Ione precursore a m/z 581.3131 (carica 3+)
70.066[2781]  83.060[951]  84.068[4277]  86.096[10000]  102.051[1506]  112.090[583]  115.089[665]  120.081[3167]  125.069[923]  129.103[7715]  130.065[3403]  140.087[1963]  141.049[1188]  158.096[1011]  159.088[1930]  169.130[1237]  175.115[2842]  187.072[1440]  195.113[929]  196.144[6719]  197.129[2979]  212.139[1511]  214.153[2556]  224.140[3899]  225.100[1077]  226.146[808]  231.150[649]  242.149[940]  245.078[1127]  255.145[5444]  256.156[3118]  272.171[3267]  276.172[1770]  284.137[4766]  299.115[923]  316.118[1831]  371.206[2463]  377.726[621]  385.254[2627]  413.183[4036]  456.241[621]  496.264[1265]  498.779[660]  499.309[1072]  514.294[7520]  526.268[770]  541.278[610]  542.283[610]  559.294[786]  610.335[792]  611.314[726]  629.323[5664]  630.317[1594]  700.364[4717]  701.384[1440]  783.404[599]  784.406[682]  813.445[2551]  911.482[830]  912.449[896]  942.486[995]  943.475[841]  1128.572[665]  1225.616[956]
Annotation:
m/z 70.066: imm P
m/z 86.096: imm L/I
m/z 120.081: imm F
m/z 175.115: y1
m/z 187.072: internal AD
m/z 214.153: a2
m/z 224.140: b2-H2O
m/z 242.149: b2
m/z 245.078: internal DE
m/z 255.145: y2-NH3
m/z 272.171: y2
m/z 276.172: internal FK
m/z 284.137: internal PW
m/z 316.118: internal ADE
m/z 371.206: b3-H2O
m/z 385.254: y3
m/z 413.183: internal PWE
m/z 456.241: b7-H2O^2
m/z 514.294: y4
m/z 526.268: internal PWEI
m/z 541.278: internal KPWE
m/z 559.294: internal FKPW
m/z 611.314: y5-H2O
m/z 629.323: y5
m/z 630.317: y5 M+1
m/z 700.364: y6
m/z 784.406: b13^2
m/z 813.445: y7
m/z 911.482: b7-H2O
m/z 912.449: b7-NH3
m/z 942.486: y8
m/z 943.475: y8 M+1
m/z 1128.572: y9
m/z 1225.616: y10
Candidate peptides:
* QIFKPWEIADELPR, probability 0.99
Mods: none
Elemental formula: C82H124N20O22
Theoretical neutral mass: 1740.9199 Da
Precursor error: -1.4 ppm
Share of listed intensity explained: 62%
Cleavages seen: 11 of 13
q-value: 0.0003
Protein's organism: Apis mellifera
Neutral mass: 1740.917 Da

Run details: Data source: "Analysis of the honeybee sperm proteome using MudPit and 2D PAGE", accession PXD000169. The sample was prepared from Apis mellifera. Sample details: material: sperm; time: adult male, 2-3 weeks after emergence; method: MudPIT, strong cation exchange then C18, Agilent QTOF. The digest was prepared with trypsin.